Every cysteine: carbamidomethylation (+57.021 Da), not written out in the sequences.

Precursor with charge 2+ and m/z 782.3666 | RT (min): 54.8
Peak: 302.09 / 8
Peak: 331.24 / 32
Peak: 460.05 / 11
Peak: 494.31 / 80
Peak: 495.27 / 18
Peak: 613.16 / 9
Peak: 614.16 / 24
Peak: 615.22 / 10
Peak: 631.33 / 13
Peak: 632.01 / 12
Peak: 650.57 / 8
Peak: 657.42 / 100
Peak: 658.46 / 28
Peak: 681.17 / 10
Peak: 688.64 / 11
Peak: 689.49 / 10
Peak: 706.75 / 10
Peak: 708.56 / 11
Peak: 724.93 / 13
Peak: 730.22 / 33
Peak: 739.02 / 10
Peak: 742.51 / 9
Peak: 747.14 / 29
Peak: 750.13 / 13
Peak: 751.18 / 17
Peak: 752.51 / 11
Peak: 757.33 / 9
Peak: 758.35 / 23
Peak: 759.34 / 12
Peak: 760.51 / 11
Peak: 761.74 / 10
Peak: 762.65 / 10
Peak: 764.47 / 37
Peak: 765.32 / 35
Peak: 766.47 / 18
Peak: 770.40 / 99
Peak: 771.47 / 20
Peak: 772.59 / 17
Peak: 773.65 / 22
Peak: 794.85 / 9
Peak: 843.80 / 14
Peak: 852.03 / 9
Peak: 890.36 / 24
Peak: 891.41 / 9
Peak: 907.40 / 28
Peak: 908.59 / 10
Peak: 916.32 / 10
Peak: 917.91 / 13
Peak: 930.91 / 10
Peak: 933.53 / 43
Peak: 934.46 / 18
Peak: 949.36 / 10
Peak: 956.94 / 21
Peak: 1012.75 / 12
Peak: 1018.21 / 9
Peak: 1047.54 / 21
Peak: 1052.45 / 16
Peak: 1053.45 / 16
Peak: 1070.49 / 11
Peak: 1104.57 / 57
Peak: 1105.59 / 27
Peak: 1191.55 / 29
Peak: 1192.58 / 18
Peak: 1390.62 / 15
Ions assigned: 302.09 -> b3, 331.24 -> y3, 460.05 -> b5, 494.31 -> y4, 495.27 -> y4 M+1, 613.16 -> b7-H2O, 614.16 -> b7-NH3, 615.22 -> b7-NH3 M+1, 631.33 -> b7, 632.01 -> y11++, 657.42 -> y5, 658.46 -> y5 M+1, 747.14 -> y13++, 752.51 -> y6-H2O, 770.40 -> y6, 771.47 -> y6 M+1, 773.65 -> prec-H2O++, 890.36 -> b9-NH3, 891.41 -> b9-NH3 M+1, 907.40 -> b9, 908.59 -> b9 M+1, 933.53 -> y7, 934.46 -> y7 M+1, 1047.54 -> y8, 1052.45 -> b10-H2O, 1053.45 -> b10-NH3, 1070.49 -> b10, 1104.57 -> y9, 1105.59 -> y9 M+1, 1191.55 -> y10, 1192.58 -> y10 M+1
Top hit: ADDASGNYLYYGVR
Assignment confidence: secure
Also possible: none
Modifications: none; Elemental formula: C69H98N18O24; Monoisotopic mass: 1562.7001 Da; Error: +11.8 ppm; Cleavages seen: 10 of 13; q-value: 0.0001; Residues whose order the peaks leave open: G12-R14

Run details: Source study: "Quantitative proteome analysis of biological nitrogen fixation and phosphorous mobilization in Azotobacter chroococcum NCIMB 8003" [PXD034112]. Protein digestion was performed with trypsin. Run on Orbitrap Fusion, fragmented with CID. The fragment scans are low resolution (about ±0.5 m/z).